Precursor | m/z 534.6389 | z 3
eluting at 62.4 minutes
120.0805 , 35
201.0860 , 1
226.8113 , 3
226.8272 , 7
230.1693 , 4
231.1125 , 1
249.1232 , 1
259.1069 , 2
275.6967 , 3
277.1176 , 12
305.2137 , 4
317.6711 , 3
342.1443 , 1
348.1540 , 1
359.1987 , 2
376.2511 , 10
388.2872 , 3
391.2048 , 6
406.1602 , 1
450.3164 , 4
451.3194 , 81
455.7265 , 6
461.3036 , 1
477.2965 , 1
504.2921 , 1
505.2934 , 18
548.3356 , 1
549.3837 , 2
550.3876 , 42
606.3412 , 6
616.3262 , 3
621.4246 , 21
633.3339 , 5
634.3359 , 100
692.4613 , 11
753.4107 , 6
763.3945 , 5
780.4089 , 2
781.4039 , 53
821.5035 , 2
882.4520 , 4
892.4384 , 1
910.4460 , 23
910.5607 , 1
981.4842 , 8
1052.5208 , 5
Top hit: [TMTpro]-AEEFEAAVK[TMTpro]
How sure: 99%
Could also be: n/a
Mods: a TMTpro tag on the N-terminus and a TMTpro tag on K9 | Elemental formula: C60[13C]14H118N12[15N]4O22 | Calculated mass: 1600.8958 Da | Mass error: -0.6 ppm | Share of listed intensity explained: 90% | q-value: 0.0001 | Neutral mass: 1600.895 Da
Identified fragments: 120.0805 Imm-F; 201.0860 int. EA; 249.1232 int. EF-CO; 259.1069 int. EF-H2O; 275.6967 y2²⁺; 277.1176 int. EF; 305.2137 whole tag; 348.1540 int. FEA; 376.2511 b1; 406.1602 int. EEF; 451.3194 y1; 477.2965 a2; 505.2934 b2; 550.3876 y2; 606.3412 a3; 616.3262 b3-H2O; 621.4246 y3; 634.3359 b3; 692.4613 y4; 753.4107 a4; 763.3945 b4-H2O; 781.4039 b4; 821.5035 y5; 882.4520 a5; 892.4384 b5-H2O; 910.4460 b5; 981.4842 b6; 1052.5208 b7

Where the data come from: The specimen is from Bdellovibrio bacteriovorus HD100. Conditions of this sample: strain: HD100 and K-12 MG1655; material: cell pellet; genotype: wild type; medium: Ca/HEPES buffer. Protease: trypsin. Source instrument: Orbitrap Fusion Lumos.